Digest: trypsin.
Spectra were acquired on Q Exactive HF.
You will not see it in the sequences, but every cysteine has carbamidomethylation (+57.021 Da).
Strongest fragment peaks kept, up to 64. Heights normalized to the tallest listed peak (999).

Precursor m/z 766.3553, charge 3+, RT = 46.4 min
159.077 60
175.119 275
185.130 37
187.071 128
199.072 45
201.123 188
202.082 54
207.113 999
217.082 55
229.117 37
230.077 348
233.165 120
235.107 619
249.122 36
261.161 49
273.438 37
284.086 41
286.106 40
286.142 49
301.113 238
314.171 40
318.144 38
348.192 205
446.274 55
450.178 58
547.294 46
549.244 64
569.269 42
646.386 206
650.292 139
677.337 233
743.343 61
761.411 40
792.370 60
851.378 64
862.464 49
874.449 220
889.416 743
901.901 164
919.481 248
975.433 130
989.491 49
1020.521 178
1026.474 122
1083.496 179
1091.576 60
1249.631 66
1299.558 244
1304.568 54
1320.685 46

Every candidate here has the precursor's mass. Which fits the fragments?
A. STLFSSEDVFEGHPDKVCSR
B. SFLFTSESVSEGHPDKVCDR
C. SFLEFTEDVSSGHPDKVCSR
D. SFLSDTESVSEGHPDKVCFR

SFLFTSESVSEGHPDKVCDR, option B.

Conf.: 99%
Peak annotations:
159.077	EG-CO internal
175.119	y(1)
187.071	EG internal
207.113	a(2)
217.082	y(3)-NH3(2+)
233.165	FL-CO internal
235.107	b(2)
249.122	FT internal
261.161	FL internal
348.192	b(3)
450.178	y(3)
549.244	y(4)
650.292	y(11)(2+)
677.337	y(5)
743.343	y(13)(2+)
792.370	y(6)
851.378	y(15)(2+)
889.416	y(7)
901.901	y(16)(2+)
975.433	y(17)(2+)
1026.474	y(8)
1083.496	y(9)
1299.558	y(11)